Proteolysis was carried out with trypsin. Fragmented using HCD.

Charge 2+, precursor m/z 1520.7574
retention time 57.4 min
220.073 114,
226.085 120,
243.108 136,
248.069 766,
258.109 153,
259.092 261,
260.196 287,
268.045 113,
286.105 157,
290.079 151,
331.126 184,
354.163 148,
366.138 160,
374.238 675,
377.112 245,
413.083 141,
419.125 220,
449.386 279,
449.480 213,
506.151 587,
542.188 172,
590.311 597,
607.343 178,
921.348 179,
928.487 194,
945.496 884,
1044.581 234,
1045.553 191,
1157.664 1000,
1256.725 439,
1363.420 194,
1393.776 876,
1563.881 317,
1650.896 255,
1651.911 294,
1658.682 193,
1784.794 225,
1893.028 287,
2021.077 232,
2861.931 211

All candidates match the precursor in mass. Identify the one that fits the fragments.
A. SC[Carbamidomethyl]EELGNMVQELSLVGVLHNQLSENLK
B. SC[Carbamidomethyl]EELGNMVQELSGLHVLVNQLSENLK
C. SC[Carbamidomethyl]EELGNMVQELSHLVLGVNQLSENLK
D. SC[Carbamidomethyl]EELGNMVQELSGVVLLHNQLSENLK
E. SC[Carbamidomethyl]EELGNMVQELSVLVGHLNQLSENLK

The answer is B, SC[Carbamidomethyl]EELGNMVQELSGLHVLVNQLSENLK. b and y ions with a match: 12 for A, 17 for B, 13 for C, 12 for D and 12 for E.

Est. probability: 99%
Fragment ions: 1157.664 = y10; 945.496 = y8; 1393.776 = y12; 248.069 = b2; 374.238 = y3; 590.311 = y5; 506.151 = b4; 1256.725 = y11; 1563.881 = y14; 1651.911 = y15 iso1; 260.196 = y2; 1893.028 = y17; 259.092 = internal-EE; 1650.896 = y15; 377.112 = b3; 1044.581 = y9; 2021.077 = y18; 1784.794 = b16; 419.125 = internal-C[Carbamidomethyl]EE; 928.487 = y8-17; 331.126 = internal-SEN; 921.348 = b8; 258.109 = internal-QE; 290.079 = internal-C[Carbamidomethyl]E; 243.108 = internal-NQ; 220.073 = a2